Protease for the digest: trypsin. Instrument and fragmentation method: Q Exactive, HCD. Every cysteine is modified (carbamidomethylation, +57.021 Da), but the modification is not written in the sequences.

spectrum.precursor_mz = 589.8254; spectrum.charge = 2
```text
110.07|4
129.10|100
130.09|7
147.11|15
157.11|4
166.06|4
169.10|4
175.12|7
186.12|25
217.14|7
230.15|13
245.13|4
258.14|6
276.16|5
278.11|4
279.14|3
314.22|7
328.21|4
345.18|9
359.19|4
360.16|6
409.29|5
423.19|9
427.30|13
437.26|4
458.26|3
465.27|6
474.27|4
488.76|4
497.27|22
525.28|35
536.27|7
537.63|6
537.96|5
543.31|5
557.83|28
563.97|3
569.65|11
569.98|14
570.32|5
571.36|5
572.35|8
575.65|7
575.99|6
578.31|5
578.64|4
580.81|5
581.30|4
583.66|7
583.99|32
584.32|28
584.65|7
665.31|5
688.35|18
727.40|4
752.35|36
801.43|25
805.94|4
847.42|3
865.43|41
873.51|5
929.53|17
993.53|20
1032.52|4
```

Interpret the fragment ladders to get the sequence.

Since the precursor at m/z 589.8254 has charge 2+, its neutral mass is 1177.636 Da.

The y ladder begins at 19.018 (water plus a proton) and is read from the C-terminus:
y1 147.11: +128.09 = K
y2 276.16: +129.05 = E
y3 423.19: +147.03 = M(+15.99)
y4 536.27: +113.08 = L/I
y5 665.31: +129.04 = E
y6 752.35: +87.04 = S
y7 865.43: +113.08 = L/I
y8 993.53: +128.10 = K
Between the last y ion and the whole peptide (MH+): 185.11 = a gap (could be G + K, in either order)

From the N-terminus, the b series, with one proton (1.007) as its origin:
b2 186.12: +185.11 = a gap (could be G + K, in either order)
b3 314.22: +128.10 = K
b4 427.30: +113.08 = L/I

Result: <185.11>KLSELM[+15.9949]EK, incomplete where a mass is shown. Mass does not tell L from I, so L stands for either.

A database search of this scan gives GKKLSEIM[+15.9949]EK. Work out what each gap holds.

185.11 Da is GK, whose residues add up to 185.116.
The whole peptide comes to 1177.638 Da, against 1177.636 measured.

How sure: very high
Peak identities:
- 147.11: y1+
- 276.16: y2+
- 423.19: y3+
- 536.27: y4+
- 665.31: y5+
- 752.35: y6+
- 865.43: y7+
- 993.53: y8+
- 497.27: y8++
- 186.12: b2+
- 314.22: b3+
- 427.30: b4+
- 129.10: y1-H2O+
- 130.09: y1-NH3+
- 258.14: y2-H2O+
- 359.19: y3-CH4SO+
- 688.35: y6-CH4SO+
- 801.43: y7-CH4SO+
- 847.42: y7-H2O+
- 929.53: y8-CH4SO+
- 465.27: y8-CH4SO++
- 488.76: y8-NH3++
- 169.10: b2-NH3+
- 409.29: b4-H2O+
- 557.83: p-CH4SO++
- 458.26: internal-KLSE